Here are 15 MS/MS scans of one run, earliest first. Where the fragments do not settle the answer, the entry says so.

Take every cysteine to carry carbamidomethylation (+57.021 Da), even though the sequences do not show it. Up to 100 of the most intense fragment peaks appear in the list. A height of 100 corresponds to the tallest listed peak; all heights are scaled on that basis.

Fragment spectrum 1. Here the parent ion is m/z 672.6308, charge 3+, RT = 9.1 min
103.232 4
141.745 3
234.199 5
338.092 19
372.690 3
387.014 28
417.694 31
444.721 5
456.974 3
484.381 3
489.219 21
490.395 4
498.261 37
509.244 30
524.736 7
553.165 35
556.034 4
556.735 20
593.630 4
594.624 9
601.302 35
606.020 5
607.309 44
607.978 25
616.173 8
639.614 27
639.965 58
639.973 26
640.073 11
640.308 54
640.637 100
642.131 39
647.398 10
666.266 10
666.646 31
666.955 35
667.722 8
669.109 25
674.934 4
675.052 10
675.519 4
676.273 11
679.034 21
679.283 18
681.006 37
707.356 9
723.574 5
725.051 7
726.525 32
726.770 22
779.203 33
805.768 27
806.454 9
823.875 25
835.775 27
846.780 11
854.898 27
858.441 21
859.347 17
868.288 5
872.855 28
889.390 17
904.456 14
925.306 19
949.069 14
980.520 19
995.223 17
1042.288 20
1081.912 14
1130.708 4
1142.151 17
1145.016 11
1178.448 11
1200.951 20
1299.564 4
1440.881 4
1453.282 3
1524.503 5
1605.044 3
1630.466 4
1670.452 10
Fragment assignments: {"y4": 498.261, "y5": 679.283, "y14^2": 889.390, "b9^2": 556.735, "b14^2": 872.855, "y7-H3PO4": 806.454, "b14-H3PO4^2": 823.875, "prec-H3PO4^3": 639.973, "prec-NH3^3": 666.955, "prec-H3PO4^3+i": 640.308, "prec-H3PO4^3+2i": 640.637}
Possible sequences: {"HTTENKPHS(ph)PKT(ph)PEPR": "90%"}
Modifications: phosphorylation on S9 and phosphorylation on T12 | Intensity explained: 25% | Measured neutral mass: 2014.871 Da

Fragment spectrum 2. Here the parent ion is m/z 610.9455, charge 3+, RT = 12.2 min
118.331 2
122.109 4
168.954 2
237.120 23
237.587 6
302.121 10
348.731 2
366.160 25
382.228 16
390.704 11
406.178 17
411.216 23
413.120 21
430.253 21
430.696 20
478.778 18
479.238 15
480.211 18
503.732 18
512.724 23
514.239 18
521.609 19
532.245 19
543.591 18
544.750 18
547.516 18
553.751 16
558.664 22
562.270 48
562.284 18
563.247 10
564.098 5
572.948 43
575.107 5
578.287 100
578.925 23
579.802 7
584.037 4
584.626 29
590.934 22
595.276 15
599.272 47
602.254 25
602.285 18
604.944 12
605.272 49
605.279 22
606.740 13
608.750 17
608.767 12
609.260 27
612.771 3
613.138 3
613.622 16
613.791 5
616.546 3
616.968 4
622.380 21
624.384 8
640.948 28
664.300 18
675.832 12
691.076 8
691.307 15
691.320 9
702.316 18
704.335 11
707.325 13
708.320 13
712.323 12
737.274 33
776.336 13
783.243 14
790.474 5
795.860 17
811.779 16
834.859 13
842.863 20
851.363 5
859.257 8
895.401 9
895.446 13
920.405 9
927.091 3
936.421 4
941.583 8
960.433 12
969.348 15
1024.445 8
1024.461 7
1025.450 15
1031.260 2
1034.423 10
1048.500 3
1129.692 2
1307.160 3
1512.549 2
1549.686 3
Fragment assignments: {"y6": 707.325, "y8": 895.401, "y9": 1024.445, "y9^2": 512.724, "y10^2": 562.270, "b3": 480.211, "b4": 609.260, "b5": 708.320, "b7": 936.421, "b14^2": 842.863, "b3-H3PO4": 382.228, "b9-H2O^2": 553.751, "b12-H2O^2": 712.323, "b13-H2O^2": 776.336, "prec-H3PO4^3": 578.287, "prec-H2O^3": 604.944, "prec-NH3^3": 605.272, "prec-H2O^3+i": 605.279}
Possible sequences: {"RRS(ph)EVVESTTESQDK": "95%"}
Modifications: phosphorylation on S3 | Intensity explained: 28% | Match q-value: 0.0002 | Taxon: Homo sapiens | Measured neutral mass: 1829.815 Da

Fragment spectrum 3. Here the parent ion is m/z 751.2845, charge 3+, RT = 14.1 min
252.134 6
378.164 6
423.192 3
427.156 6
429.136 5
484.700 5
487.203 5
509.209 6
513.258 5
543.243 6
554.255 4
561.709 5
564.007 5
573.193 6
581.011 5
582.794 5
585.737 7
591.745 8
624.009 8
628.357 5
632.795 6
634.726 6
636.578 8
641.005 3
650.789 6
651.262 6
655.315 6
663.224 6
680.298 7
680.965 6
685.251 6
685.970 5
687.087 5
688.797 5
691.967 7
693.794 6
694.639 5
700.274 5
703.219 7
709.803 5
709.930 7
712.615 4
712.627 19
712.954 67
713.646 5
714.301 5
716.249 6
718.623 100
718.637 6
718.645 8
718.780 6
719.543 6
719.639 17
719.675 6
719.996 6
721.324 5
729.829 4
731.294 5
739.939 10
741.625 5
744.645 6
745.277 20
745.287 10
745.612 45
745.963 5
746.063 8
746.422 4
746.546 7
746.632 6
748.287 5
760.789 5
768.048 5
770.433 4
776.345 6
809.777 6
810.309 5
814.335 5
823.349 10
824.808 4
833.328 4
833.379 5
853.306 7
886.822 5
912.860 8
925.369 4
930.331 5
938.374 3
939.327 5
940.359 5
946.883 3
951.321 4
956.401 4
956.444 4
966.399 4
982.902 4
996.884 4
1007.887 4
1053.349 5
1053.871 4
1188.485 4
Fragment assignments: {"y3": 429.136, "y6": 716.249, "y7": 853.306, "y7^2": 427.156, "y8": 966.399, "y10^2": 591.745, "b12^2": 700.274, "b14^2": 833.328, "y7-H3PO4^2": 378.164, "y12-H3PO4^2": 650.789, "y13-H2O^2": 748.287, "y15-H3PO4^2": 823.349, "y18-NH3^2": 1053.871, "b9-NH3": 1053.349, "b11-H3PO4": 1188.485, "b11-H2O^2": 634.726, "b14-NH3^2": 824.808, "b17-H3PO4^2": 946.883, "prec-H3PO4^3": 718.623, "prec-H2O^3": 745.277, "prec-NH3^3": 745.612}
Possible sequences: {"QRGS(ph)ETDTDSEIHESAS(ph)DK": "40%", "QRGS(ph)ETDTDSEIHES(ph)ASDK": "40%", "QRGSET(ph)DTDSEIHESAS(ph)DK": "10%", "QRGSET(ph)DTDSEIHES(ph)ASDK": "10%"}
The site of the modification is ambiguous.
Taxon: Homo sapiens | Measured neutral mass: 2250.832 Da

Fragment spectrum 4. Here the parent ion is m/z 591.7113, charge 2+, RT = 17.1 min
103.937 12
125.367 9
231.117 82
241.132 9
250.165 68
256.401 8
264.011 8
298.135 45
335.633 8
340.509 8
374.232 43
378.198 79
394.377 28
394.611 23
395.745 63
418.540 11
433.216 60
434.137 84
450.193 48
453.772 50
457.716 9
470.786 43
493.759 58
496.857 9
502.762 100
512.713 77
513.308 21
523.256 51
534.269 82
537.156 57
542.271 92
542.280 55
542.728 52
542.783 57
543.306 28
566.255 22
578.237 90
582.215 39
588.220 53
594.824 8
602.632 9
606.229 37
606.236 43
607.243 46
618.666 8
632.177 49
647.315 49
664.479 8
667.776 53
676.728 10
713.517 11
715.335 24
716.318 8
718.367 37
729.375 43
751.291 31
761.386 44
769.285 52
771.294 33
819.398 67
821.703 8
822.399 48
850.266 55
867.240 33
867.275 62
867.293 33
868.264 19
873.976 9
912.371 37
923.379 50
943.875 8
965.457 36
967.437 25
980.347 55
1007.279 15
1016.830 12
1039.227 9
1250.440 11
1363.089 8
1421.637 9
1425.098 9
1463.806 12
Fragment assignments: {"y6": 867.275, "y6^2": 434.137, "y7": 980.347, "b5": 566.255, "y5-H3PO4": 606.229, "y6-H3PO4": 769.285, "b3-H2O": 298.135, "prec-H3PO4^2": 542.728}
Possible sequences: {"SDLYSS(ph)CDR": "45%", "SDLYS(ph)SCDR": "40%"}
The site of the modification is ambiguous.
Taxon: Homo sapiens | Measured neutral mass: 1181.408 Da

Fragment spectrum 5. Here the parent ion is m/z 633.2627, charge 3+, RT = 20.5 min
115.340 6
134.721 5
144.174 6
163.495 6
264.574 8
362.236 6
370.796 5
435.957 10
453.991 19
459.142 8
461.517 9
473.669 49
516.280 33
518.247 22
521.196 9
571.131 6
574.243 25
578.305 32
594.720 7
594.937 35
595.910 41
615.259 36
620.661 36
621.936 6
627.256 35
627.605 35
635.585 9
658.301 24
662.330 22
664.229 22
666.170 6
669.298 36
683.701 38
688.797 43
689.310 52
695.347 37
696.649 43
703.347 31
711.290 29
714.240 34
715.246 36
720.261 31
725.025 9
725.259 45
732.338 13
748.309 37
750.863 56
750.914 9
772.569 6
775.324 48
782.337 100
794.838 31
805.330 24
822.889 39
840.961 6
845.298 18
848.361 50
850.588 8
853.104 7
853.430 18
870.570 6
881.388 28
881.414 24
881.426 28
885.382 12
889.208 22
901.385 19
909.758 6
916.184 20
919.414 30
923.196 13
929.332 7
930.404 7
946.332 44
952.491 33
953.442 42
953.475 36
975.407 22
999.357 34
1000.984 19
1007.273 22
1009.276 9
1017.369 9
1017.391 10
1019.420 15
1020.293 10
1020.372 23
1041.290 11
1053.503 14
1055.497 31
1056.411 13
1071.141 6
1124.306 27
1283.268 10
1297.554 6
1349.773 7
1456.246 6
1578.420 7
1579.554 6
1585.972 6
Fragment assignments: {"y5": 714.240, "y6": 845.298, "y7": 946.332, "y7^2": 473.669, "y8": 1017.369, "b8": 782.337, "b9": 881.414, "b11": 1053.503, "y7-H3PO4": 848.361, "y8-H2O": 999.357, "y13-H3PO4^2": 711.290, "b11-H2O^2": 518.247, "prec-H2O^3": 627.256}
Possible sequences: {"AHLGSSDNVATMS(ph)NEER": "90%"}
Modifications: phosphorylation on S13 | Intensity explained: 21% | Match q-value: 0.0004 | Taxon: Homo sapiens | Measured neutral mass: 1896.766 Da

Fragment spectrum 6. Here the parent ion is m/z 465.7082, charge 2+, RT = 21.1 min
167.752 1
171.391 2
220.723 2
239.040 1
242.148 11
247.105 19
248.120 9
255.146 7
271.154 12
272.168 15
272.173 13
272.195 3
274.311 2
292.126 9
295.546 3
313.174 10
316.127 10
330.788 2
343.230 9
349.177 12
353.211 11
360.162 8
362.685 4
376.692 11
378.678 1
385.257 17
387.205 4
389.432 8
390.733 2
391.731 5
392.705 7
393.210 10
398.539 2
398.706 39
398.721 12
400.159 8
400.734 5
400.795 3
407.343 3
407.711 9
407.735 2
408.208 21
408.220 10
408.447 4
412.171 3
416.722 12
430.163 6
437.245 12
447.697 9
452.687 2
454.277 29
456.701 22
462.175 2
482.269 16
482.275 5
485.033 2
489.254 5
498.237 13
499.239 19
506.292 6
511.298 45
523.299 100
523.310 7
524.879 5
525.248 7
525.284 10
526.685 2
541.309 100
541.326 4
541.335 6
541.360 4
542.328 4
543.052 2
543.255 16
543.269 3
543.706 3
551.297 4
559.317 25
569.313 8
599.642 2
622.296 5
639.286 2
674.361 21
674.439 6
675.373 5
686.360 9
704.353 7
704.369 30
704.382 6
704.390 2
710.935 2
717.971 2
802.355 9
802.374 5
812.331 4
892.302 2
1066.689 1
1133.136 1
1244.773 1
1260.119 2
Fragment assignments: {"y2": 272.173, "y3": 385.257, "y5": 639.286, "y6": 802.355, "b2": 292.126, "y2-NH3": 255.146, "y4-H3PO4": 454.277, "y5-H3PO4": 541.309, "y6-H3PO4": 704.369, "prec-H3PO4^2": 416.722, "prec-H2O^2": 456.701}
Possible sequences: {"QYSS(ph)LPR": "90%", "QYS(ph)SLPR": "5%"}
The site of the modification is ambiguous.
Modifications: phosphorylation on S4 | Intensity explained: 25% | Taxon: Homo sapiens | Measured neutral mass: 929.402 Da

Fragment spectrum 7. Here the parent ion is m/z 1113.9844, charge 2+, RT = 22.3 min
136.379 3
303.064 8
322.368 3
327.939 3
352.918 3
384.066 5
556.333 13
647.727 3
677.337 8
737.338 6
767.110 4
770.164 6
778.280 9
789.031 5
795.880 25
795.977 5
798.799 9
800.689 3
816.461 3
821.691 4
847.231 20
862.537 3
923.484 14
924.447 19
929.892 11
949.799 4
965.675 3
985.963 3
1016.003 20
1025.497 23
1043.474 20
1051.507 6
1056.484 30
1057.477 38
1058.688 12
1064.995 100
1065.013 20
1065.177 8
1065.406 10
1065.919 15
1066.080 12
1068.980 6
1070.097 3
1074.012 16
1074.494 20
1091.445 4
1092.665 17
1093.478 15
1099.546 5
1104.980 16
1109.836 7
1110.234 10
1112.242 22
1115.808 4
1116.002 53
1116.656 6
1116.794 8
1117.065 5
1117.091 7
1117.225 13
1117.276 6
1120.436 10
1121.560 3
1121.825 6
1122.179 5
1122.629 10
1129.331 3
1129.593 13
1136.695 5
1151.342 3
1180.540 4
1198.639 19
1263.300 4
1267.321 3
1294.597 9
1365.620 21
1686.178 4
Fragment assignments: {"y4": 556.333, "y5": 737.338, "y8": 1051.507, "y9": 1180.540, "y10": 1294.597, "y11": 1365.620, "y13^2": 795.880, "y15^2": 929.892, "prec-H3PO4^2": 1064.995, "prec-H2O^2": 1104.980}
Possible sequences: {"(pyro)-QGSITS(ph)PQANEQSVT(ph)PQRR": "60%", "(pyro)-QGS(ph)ITSPQANEQSVT(ph)PQRR": "15%", "(pyro)-QGSIT(ph)SPQANEQSVT(ph)PQRR": "10%"}
The site of the modification is ambiguous.
Taxon: Homo sapiens | Measured neutral mass: 2225.954 Da

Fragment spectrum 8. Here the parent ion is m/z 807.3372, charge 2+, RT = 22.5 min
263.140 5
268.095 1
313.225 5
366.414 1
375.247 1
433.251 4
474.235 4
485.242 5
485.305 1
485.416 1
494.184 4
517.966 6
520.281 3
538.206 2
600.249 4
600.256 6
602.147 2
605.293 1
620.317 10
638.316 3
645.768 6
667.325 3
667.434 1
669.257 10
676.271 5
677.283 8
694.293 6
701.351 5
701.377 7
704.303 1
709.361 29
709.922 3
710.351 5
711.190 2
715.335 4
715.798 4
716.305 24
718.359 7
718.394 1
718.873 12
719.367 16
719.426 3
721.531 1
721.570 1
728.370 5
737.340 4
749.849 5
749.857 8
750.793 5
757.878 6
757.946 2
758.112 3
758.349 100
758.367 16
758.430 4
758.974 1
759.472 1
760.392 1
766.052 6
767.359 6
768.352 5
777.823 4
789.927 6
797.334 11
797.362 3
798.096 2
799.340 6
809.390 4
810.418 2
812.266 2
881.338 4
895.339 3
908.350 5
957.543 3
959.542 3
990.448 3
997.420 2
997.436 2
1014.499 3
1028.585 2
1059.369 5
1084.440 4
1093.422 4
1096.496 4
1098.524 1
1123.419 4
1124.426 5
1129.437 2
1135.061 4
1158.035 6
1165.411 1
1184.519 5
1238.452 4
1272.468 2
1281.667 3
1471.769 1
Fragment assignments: {"y3": 485.242, "y5": 719.367, "y9^2": 669.257, "y10^2": 750.793, "b3": 433.251, "b4": 600.256, "b8": 1129.437, "y4-NH3": 605.293, "b6-H3PO4": 797.334, "prec-H3PO4^2": 758.349}
Possible sequences: {"IYRS(ph)QS(ph)PHYFR": "80%", "IY(ph)RSQS(ph)PHYFR": "15%"}
The site of the modification is ambiguous.
Taxon: Homo sapiens | Measured neutral mass: 1612.660 Da

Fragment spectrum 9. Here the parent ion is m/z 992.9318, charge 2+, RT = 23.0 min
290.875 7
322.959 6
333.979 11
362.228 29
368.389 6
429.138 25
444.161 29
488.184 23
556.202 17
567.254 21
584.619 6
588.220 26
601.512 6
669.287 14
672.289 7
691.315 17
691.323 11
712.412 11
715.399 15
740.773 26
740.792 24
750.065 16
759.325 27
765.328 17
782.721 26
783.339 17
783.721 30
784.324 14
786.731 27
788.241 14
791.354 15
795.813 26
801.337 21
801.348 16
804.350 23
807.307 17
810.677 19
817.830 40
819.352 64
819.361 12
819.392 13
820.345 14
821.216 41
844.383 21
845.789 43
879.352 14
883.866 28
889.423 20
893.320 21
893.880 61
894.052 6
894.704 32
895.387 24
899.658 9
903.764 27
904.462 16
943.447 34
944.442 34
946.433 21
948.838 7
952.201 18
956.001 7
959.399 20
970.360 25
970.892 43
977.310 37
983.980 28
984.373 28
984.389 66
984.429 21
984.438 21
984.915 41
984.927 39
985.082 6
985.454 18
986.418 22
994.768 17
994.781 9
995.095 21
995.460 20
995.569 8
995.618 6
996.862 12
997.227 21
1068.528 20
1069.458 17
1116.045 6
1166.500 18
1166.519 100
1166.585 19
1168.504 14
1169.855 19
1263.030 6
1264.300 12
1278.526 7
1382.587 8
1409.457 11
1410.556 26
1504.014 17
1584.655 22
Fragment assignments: {"y4": 556.202, "y6": 784.324, "y9": 1069.458, "y10": 1166.500, "y12": 1382.587, "b9": 819.352, "y10-H3PO4": 1068.528, "y11-NH3": 1278.526, "y15-H2O^2": 783.339, "y17-H2O^2": 883.866, "b8-H2O": 672.289, "b9-H2O": 801.337, "b11-NH3": 986.418, "a9": 791.354, "prec-NH3^2": 984.429, "prec-NH3^2+i": 984.927}
Possible sequences: {"TVNSGGSSEPSPTEVDVS(ph)R": "70%", "TVNSGGSSEPS(ph)PTEVDVSR": "10%", "TVNSGGSSEPSPT(ph)EVDVSR": "5%"}
The site of the modification is ambiguous.
Taxon: Homo sapiens | Measured neutral mass: 1983.849 Da

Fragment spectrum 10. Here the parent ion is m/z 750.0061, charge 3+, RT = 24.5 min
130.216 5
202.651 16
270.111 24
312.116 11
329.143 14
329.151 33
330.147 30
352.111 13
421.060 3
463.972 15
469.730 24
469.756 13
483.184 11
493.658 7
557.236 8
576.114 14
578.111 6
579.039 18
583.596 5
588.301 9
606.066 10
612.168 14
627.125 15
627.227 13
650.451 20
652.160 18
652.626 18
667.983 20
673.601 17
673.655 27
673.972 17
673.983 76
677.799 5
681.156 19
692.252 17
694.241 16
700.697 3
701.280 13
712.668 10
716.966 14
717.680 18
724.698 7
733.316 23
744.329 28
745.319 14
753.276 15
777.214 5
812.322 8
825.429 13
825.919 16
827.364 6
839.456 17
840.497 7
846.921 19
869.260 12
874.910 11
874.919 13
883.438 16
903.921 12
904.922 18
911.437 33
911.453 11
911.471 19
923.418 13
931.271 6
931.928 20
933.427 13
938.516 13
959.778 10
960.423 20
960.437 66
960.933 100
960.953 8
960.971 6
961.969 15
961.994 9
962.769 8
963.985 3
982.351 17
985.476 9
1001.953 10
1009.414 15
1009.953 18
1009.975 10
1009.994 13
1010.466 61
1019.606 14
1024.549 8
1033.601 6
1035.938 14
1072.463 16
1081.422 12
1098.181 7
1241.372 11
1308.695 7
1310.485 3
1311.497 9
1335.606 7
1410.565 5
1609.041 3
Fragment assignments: {"y8": 839.456, "y9": 938.516, "y9^2": 469.756, "y12": 1308.695, "y16^2": 874.910, "y18^2": 931.928, "y19^2": 960.437, "y20^2": 1009.975, "y20^3": 673.655, "b3": 329.143, "b7": 557.236, "b13": 1310.485, "y16-H3PO4^2": 825.919, "y18-NH3^2": 923.418, "y19-H3PO4^2": 911.453, "y20-H3PO4^2": 960.971, "b3-NH3": 312.116, "b6-NH3": 483.184, "b8-NH3": 627.227, "prec-NH3^3": 744.329, "y19^2+i": 960.933}
Possible sequences: {"NDVGGGGSES(ph)QELVPRPGGNNK": "45%", "NDVGGGGS(ph)ESQELVPRPGGNNK": "40%"}
The site of the modification is ambiguous.
Taxon: Homo sapiens | Measured neutral mass: 2246.996 Da

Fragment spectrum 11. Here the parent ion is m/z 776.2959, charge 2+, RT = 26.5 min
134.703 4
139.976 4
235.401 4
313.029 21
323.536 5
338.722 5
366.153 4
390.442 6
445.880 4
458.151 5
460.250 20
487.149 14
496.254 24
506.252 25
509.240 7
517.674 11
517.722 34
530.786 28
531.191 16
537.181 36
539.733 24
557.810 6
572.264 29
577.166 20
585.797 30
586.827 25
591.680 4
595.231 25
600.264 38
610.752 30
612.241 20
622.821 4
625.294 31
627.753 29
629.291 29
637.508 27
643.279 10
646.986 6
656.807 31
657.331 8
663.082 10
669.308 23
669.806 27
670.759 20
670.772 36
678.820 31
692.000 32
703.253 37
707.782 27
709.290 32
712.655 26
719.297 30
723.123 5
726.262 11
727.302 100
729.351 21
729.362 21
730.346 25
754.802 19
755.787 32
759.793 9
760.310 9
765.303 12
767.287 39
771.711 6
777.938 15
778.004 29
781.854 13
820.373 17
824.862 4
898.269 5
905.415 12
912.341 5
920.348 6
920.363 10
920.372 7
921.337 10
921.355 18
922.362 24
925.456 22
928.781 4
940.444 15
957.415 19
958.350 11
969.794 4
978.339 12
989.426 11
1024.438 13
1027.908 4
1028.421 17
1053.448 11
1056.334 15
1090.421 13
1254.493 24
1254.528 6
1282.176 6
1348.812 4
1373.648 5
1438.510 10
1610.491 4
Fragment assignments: {"y4": 496.254, "y5": 625.294, "y7": 920.348, "y11": 1438.510, "b4": 531.191, "b8": 1056.334, "y9-H3PO4": 1090.421, "y11-H3PO4^2": 670.759, "b8-H3PO4": 958.350, "prec-H3PO4^2": 727.302, "prec-H2O^2": 767.287}
Possible sequences: {"LSYS(ph)TS(ph)QEFSSR": "65%", "LSYST(ph)S(ph)QEFSSR": "15%", "LSYS(ph)T(ph)SQEFSSR": "10%", "LS(ph)YSTS(ph)QEFSSR": "10%"}
The site of the modification is ambiguous.
Taxon: Homo sapiens | Measured neutral mass: 1550.577 Da

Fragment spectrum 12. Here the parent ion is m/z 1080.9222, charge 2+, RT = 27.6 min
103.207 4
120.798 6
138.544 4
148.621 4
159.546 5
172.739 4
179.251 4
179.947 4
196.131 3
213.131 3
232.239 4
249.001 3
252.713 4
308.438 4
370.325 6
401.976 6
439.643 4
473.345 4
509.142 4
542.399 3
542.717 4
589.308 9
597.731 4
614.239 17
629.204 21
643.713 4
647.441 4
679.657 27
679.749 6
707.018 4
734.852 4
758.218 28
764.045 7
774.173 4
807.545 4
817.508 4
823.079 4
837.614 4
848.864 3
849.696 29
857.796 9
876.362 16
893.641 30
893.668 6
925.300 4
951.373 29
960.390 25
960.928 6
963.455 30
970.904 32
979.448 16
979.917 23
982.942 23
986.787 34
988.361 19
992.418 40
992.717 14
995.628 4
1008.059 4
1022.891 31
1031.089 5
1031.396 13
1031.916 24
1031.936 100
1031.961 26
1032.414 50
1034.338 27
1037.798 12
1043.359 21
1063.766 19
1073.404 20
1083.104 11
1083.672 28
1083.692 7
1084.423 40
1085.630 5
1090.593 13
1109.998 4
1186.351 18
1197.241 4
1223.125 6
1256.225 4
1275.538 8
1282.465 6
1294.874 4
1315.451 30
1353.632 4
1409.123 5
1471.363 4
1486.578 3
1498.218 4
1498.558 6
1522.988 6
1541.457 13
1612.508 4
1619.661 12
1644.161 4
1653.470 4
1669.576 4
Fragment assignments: {"y10": 1275.538, "b7": 758.218, "b10": 1084.423, "y8-H3PO4": 979.448, "y10-H3PO4^2": 589.308, "prec-H3PO4^2": 1031.936}
Possible sequences: {"S(ph)SGSETEQVVDFS(ph)DRETK": "30%", "S(ph)SGSETEQVVDFSDRET(ph)K": "25%"}
The site of the modification is ambiguous.
Measured neutral mass: 2159.830 Da

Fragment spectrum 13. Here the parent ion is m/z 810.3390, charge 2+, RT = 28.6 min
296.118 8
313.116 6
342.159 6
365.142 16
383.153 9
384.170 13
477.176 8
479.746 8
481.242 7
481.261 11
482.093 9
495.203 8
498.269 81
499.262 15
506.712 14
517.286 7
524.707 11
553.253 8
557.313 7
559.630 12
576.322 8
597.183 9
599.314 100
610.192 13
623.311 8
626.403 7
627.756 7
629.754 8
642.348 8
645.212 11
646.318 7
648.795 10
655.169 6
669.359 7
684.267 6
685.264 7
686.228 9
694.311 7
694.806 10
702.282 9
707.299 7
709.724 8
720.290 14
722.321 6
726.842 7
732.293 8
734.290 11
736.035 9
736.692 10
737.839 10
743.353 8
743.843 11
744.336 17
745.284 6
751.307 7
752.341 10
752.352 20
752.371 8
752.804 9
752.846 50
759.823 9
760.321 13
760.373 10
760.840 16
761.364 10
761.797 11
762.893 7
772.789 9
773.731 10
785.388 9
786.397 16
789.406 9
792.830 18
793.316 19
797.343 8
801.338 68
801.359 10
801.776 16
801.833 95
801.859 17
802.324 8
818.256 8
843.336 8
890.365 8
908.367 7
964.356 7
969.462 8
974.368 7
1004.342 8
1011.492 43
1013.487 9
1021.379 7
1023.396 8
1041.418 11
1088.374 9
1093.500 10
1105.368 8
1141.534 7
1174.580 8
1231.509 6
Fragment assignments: {"y4": 498.269, "y5": 599.314, "y6": 785.388, "y8": 1011.492, "b8": 1021.379, "y4-NH3": 481.242, "y11-H3PO4^2": 648.795, "b3-NH3": 296.118, "b7-NH3": 818.256, "b8-NH3": 1004.342, "prec-H3PO4^2": 761.364, "prec-H2O^2": 801.338, "prec-NH3^2": 801.833}
Possible sequences: {"QPSS(ph)EPEWTPEPR": "50%", "QPS(ph)SEPEWTPEPR": "35%"}
The site of the modification is ambiguous.
Taxon: Homo sapiens | Measured neutral mass: 1618.663 Da

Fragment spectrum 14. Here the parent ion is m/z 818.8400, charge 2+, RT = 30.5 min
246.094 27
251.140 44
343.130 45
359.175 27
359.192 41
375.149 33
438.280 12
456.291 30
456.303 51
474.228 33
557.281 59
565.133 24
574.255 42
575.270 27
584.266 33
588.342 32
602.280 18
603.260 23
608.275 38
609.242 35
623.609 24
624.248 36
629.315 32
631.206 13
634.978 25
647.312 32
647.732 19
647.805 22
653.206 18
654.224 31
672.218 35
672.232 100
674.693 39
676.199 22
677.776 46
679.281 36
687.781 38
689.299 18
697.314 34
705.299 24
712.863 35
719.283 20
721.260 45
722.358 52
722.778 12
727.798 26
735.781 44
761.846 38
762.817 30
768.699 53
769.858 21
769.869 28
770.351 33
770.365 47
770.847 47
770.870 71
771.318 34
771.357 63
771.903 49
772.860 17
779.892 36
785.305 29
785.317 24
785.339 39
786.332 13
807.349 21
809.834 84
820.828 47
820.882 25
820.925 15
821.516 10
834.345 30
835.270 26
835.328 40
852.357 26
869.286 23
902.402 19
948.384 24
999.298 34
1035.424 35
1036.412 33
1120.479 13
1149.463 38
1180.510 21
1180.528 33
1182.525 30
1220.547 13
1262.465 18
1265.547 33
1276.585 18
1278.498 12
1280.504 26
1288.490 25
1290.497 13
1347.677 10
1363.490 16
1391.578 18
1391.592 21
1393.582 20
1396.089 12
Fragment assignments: {"y5": 672.232, "y6": 785.317, "y7": 948.384, "y8": 1035.424, "y9": 1149.463, "y10": 1278.498, "y11": 1391.578, "b2": 246.094, "b3": 359.175, "b6": 689.299, "b7": 852.357, "y5-H3PO4": 574.255, "y5-H2O": 654.224, "y10-H3PO4": 1180.528, "y11-H3PO4^2": 647.312, "y11-NH3^2": 687.781, "b7-H2O": 834.345, "b7-NH3": 835.328, "prec-H3PO4^2": 769.858, "prec-H2O^2": 809.834}
Possible sequences: {"NMIENSYLSDNT(ph)R": "60%", "NMIENSYLS(ph)DNTR": "35%"}
The site of the modification is ambiguous.
Taxon: Homo sapiens | Measured neutral mass: 1635.665 Da

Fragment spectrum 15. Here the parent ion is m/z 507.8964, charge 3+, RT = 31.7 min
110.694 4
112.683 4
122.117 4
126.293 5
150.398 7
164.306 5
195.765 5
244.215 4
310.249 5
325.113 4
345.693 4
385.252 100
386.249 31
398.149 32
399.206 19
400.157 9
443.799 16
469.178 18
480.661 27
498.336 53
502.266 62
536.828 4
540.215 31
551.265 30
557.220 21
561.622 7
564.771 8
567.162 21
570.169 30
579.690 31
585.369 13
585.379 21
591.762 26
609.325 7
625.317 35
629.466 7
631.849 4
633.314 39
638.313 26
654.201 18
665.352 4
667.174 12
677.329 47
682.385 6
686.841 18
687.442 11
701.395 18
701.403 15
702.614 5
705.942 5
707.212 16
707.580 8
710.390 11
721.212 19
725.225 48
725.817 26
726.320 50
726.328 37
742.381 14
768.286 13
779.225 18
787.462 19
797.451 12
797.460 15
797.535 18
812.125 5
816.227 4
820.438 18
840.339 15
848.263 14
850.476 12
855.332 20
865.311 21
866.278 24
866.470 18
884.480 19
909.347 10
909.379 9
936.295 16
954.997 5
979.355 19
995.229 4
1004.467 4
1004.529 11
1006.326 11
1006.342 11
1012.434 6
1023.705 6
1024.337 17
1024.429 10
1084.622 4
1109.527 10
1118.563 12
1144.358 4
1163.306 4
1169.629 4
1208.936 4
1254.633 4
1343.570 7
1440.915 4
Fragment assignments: {"y3": 385.252, "y4": 498.336, "y5": 585.369, "y7": 797.451, "y9^2": 551.265, "y12^2": 725.817, "b6": 725.225, "b9": 1024.337, "y6-H2O": 682.385, "y8-H3PO4": 866.470, "y9-H3PO4^2": 502.266, "y10-H3PO4": 1118.563, "y11-H3PO4^2": 633.314, "b5-H2O": 540.215, "b6-H2O": 707.212, "b9-H2O": 1006.326, "FDH internal": 400.157}
Possible sequences: {"ASFDHS(ph)PDSLPLR": "98%"}
Modifications: phosphorylation on S6 | Intensity explained: 31% | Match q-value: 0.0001 | Taxon: Homo sapiens | Measured neutral mass: 1520.667 Da

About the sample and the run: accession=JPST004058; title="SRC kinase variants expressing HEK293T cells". Biological source: Homo sapiens. Experimental condition: strain: HEK293T; material: cell lysate; extract: TiO2 phosphopeptide enrichment. Digestion: trypsin.